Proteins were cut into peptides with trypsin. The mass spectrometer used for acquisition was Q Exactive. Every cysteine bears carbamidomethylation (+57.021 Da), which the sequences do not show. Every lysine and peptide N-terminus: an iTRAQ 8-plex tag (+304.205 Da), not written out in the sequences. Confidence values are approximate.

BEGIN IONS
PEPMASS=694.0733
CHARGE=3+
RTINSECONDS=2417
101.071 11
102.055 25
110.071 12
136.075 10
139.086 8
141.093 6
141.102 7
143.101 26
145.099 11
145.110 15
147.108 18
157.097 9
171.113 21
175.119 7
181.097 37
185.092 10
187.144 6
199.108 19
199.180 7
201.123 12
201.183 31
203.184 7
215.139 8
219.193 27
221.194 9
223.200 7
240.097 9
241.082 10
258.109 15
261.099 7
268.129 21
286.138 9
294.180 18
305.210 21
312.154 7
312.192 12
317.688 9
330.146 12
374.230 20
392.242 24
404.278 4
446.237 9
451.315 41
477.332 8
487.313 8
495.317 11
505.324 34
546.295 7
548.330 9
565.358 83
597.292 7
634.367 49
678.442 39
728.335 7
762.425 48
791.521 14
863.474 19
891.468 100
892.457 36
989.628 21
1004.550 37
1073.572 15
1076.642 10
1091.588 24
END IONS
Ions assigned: y1 (451.315), y2 (565.358), y3 (678.442), y4 (791.521), y6 (989.628), y6^2+ (495.317), b1 (392.242), b2 (505.324), b3 (634.367), b4 (762.425), b5 (891.468), b6 (1004.550), b7 (1091.588), y2-NH3 (548.330), b2-H2O (487.313), b7-H2O (1073.572), a2 (477.332), a5 (863.474), int(SP-CO) (157.097), int(PT-CO) (171.113), int(PT-H2O) (181.097), int(SP) (185.092), int(TL-CO) (187.144), int(PT) (199.108), int(IS) (201.123), int(TL) (215.139), int(EQ-H2O) (240.097), int(EQ) (258.109), int(SPT-H2O) (268.129), int(SPT) (286.138), int(PTL-H2O) (294.180), int(PTL) (312.192), imm. Q (101.071), imm. E (102.055), whole tag (305.210)
Candidates, best first:
#1 SLEQEISPTLINK, 0.99
Molecular formula: C78[13C]14H158N22[15N]2O29; Calculated monoisotopic mass: 2079.2037 Da; Precursor mass error: -2.7 ppm; From protein: Serpin D1 (serpinD1, A0A4D6D1P5); Protein positions: 379-391; Order taken from the database: P8-T9